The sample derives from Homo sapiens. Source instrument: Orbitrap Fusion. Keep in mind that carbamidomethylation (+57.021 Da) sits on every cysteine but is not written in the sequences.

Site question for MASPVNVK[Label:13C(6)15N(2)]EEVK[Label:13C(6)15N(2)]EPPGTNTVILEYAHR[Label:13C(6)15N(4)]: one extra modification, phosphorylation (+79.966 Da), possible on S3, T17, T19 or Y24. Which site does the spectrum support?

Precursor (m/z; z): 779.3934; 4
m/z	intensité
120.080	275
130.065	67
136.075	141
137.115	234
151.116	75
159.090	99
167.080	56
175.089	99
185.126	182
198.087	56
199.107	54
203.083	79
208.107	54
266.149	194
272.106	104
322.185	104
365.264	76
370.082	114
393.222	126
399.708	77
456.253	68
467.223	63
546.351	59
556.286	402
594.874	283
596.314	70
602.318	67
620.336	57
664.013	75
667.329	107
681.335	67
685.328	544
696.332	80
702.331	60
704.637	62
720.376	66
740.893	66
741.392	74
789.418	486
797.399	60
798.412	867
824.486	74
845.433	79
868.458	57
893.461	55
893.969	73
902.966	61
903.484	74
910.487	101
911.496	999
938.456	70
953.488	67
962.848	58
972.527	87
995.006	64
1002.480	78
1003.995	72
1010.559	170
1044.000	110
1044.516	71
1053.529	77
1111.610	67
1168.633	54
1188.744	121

A modification at S3 accounts for b3 at 370.082, y13^2 at 740.893 and y14^2 at 789.418, whereas one at T17 does not. Supporting ion data: b3 at 370.082, y14^2 at 789.418 and y9 at 1111.610. Fit: S3, not T19. The modification must be on S3, not on Y24, to fit y5 at 685.328, y6 at 798.412 and y7 at 911.496. Localized to S3: MAS[Phospho]PVNVK[Label:13C(6)15N(2)]EEVK[Label:13C(6)15N(2)]EPPGTNTVILEYAHR[Label:13C(6)15N(4)].

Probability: 0.99
Matched peaks: 136.075 Imm-Y; 175.089 a2; 185.126 y1; 203.083 b2; 272.106 b3-H3PO4; 322.185 y2; 370.082 b3; 393.222 y3; 399.708 y6^2; 456.253 y7^2; 467.223 int(PPGTN); 546.351 int(PVNVK[Label:13C(6)15N(2)]); 556.286 y4; 681.335 b7-H3PO4; 685.328 y5; 696.332 b12-NH3^2; 702.331 b19^3; 720.376 b13-H3PO4^2; 740.893 y13^2; 741.392 y13^2 M+1; 789.418 y14^2; 798.412 y6; 845.433 y15-NH3^2; 911.496 y7; 953.488 b18-H3PO4^2; 1002.480 b18^2; 1010.559 y8; 1044.000 b19-H2O^2; 1044.516 b19-H2O^2 M+1; 1111.610 y9; 1168.633 y20^2